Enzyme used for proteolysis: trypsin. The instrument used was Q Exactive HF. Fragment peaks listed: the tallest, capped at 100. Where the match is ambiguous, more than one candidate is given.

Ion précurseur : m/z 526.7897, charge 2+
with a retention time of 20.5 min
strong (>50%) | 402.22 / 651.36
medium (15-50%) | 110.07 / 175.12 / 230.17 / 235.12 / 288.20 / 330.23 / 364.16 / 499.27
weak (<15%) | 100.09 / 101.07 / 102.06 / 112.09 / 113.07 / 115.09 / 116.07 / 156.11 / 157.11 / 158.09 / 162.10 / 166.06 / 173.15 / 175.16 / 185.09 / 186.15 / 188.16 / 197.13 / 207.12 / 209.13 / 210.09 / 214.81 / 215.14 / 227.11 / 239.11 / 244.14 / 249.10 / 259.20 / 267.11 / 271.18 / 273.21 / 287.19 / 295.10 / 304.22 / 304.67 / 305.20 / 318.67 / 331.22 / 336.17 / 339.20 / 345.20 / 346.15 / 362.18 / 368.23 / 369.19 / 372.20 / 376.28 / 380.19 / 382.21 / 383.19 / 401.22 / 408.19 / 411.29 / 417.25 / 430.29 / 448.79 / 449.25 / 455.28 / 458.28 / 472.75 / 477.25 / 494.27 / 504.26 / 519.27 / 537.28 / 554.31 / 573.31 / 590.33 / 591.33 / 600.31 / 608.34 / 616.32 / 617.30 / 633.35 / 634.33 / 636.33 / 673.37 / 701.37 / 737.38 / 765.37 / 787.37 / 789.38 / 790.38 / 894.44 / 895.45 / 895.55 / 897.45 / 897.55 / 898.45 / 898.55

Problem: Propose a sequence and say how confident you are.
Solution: (tmt)-GDPHELR
Assignment confidence: 0.99

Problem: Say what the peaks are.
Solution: {"immonium E": 102.06, "immonium H": 110.07, "immonium R-NH3": 112.09, "y1-H2O": 157.11, "y1-NH3": 158.09, "y1": 175.12, "internal PH-CO": 207.12, "whole tag": 230.17, "internal PH": 235.12, "internal HE-CO": 239.11, "internal HE-H2O": 249.10, "a1": 259.20, "internal HE": 267.11, "y2-NH3": 271.18, "b1": 287.19, "y2": 288.20, "b4^2": 318.67, "internal PHE-H2O": 346.15, "internal HEL-H2O": 362.18, "internal PHE": 364.16, "internal HEL": 380.19, "b5^2": 383.19, "b2": 402.22, "y3": 417.25, "internal PHEL": 477.25, "b3": 499.27, "y4-NH3": 537.28, "y4": 554.31, "a4": 608.34, "y5-H2O": 633.35, "y5-NH3": 634.33, "b4": 636.33, "y5": 651.36, "a5": 737.38, "b5": 765.37}

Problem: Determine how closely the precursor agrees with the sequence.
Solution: Theory gives m/z 526.7880; the error is then +3.3 ppm.